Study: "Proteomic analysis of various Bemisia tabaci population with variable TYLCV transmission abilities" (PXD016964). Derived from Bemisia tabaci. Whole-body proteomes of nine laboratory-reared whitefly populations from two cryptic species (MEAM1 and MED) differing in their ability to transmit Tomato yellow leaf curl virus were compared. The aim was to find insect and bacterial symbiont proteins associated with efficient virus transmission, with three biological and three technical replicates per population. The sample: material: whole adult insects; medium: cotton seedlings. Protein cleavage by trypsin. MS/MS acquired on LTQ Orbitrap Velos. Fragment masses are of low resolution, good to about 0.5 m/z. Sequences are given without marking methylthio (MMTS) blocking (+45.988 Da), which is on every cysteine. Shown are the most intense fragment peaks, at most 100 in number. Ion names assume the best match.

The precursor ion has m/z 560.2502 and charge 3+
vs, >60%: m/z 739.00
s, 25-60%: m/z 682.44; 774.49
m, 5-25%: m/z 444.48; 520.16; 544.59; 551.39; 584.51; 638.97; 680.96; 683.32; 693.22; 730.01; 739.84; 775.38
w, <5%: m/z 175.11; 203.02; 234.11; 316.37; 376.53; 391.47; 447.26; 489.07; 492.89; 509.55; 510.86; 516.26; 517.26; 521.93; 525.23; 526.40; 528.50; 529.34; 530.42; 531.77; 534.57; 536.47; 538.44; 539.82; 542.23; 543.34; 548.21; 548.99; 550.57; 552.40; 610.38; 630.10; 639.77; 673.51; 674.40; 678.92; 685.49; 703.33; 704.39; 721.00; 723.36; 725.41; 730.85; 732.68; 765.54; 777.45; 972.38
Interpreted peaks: 175.11 (a2) | 203.02 (b2) | 316.37 (b3) | 520.16 (y9-H2O^2 or y9-NH3^2) | 638.97 (y11^2) | 682.44 (y12^2) | 703.33 (y6) | 704.39 (y6 13C) | 739.00 (y13^2) | 774.49 (y14^2)
Candidates:
- MAISGYHTDPNEESK, 99%
Theoretical neutral mass: 1677.7305 Da
Error: -1.0 ppm
Share of listed intensity explained: 60%
Bonds covered: 5 of 14
Residues whose order the peaks leave open: G5-D9, P10-K15